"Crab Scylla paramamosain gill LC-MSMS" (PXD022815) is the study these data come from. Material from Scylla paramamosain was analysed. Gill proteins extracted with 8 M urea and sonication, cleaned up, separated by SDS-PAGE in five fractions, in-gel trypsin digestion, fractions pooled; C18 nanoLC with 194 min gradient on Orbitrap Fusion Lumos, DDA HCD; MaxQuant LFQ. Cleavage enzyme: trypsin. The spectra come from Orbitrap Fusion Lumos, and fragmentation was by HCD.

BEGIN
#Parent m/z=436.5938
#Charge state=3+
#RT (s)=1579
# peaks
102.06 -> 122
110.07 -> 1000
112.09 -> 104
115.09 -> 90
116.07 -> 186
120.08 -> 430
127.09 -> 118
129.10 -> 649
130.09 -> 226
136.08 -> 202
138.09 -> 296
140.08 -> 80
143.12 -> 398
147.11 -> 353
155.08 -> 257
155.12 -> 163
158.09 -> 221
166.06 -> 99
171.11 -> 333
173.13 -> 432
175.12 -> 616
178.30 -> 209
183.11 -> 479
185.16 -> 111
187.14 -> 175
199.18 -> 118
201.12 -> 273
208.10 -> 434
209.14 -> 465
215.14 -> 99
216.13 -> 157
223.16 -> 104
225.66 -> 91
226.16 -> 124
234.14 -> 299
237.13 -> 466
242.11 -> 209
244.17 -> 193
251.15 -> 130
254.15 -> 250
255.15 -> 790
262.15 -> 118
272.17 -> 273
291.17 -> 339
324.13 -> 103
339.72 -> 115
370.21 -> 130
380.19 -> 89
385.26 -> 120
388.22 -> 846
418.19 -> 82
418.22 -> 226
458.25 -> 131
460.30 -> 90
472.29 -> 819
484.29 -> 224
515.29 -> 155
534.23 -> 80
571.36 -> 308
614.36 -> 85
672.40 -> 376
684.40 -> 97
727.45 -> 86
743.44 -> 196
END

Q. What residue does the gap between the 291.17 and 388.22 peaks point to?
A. Spacing 97.05 -> proline (P), residue mass 97.05.

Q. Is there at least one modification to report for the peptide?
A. Nope.

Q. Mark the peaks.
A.
y1: 147.11
y2: 234.14
y3: 291.17
y4: 388.22
b2: 237.13
y1-H2O: 129.10
y1-NH3: 130.09
y2-H2O: 216.13
y4-H2O: 370.21
b4-H2O: 460.30
a2: 209.14
int(PGS): 242.11
immonium E: 102.06
immonium H: 110.07

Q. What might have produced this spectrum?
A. HVKIEVTLPGSK
Estimated probability: 99%
Other contenders: nothing close

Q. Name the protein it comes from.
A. Discoidal lipoprotein and beta-glucan binding protein (A0A7T1ND56), residues 3333 to 3344 (shared; other genes: 1).

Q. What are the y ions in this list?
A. y1, y2, y3 and y4.

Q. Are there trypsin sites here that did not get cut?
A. The peptide has 1, after K3.

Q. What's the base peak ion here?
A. The identity of the m/z 110.07 peak is immonium H: the immonium ion of histidine.